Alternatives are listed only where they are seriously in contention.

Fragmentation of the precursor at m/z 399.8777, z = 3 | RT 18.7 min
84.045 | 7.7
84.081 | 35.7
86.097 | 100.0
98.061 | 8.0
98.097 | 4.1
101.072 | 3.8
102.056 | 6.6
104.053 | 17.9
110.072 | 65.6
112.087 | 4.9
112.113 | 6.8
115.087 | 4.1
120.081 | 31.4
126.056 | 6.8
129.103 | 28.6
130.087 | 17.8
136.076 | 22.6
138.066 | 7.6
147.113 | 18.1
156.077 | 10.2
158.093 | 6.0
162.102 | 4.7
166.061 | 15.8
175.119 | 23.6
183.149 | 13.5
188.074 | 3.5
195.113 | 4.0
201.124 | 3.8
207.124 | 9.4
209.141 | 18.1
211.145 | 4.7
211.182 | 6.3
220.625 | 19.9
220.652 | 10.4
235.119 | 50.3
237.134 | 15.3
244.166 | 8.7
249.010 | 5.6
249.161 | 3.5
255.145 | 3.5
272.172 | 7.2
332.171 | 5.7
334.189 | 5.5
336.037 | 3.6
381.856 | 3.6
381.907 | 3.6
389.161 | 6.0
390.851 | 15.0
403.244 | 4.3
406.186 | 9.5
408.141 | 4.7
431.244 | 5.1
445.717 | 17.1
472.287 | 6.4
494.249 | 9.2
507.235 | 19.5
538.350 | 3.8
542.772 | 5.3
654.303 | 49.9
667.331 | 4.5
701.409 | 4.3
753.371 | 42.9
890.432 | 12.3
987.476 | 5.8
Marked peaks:
86.10 → immonium L/I
110.07 → immonium H
112.09 → immonium R-NH3
120.08 → immonium F
158.09 → y1-NH3
175.12 → y1
183.15 → a2
195.11 → internal PP
207.12 → internal PH-CO
209.14 → internal HV-CO
211.15 → b2
235.12 → internal PH
237.13 → internal HV
332.17 → internal PPH
334.19 → internal PHV
389.16 → y3-NH3
406.19 → y3
431.24 → internal PPHV
445.72 → y7++
494.25 → y8++
507.24 → y4
542.77 → y9++
654.30 → y5
753.37 → y6
890.43 → y7
987.48 → y8
Peptide call: LPPHVFTC[Carbamidomethyl]AR
Chance of being right: 0.99
Modifications: carbamidomethylation on C8; Formula: C54H84N16O13S; Theoretical neutral mass: 1196.6124 Da; Matched intensity: 60%; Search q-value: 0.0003; Protein's organism: Plasmodium falciparum

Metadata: The biological source of the sample is Plasmodium falciparum 3D7. Proteolytic enzyme: trypsin. Acquisition details: instrument Q Exactive HF, fragmentation HCD.